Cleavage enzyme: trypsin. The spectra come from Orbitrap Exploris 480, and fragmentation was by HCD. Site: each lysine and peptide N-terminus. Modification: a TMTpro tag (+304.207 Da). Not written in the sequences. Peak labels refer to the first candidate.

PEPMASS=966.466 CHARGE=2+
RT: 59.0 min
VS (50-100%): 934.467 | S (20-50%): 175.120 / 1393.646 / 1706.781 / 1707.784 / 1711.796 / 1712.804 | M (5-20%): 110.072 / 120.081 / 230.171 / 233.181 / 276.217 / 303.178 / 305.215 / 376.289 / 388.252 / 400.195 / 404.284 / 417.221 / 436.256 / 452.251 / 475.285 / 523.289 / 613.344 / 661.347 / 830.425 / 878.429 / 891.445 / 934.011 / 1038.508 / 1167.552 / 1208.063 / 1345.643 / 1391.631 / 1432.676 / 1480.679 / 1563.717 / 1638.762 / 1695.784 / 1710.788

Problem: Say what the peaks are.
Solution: 175.120 y1 +R, 303.178 y2 +Q, 417.221 y3 +N, 661.347 y5 +IM, 891.445 y7 +TE, 1038.508 y8 +F, 1167.552 y9 +E, 1393.646 y11 +PE, 1480.679 y12 +S, 452.251 b1 +M[Oxidation], 400.195 y3-NH3, 475.285 b2-CH4SO, 830.425 b5-CH4SO, 934.467 precursor-CH4SO^2+, 120.081 imm(F), 305.215 intact tag

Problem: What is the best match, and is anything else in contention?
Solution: M[Oxidation]SPEEFTEIMNQR
Probability correct: 99%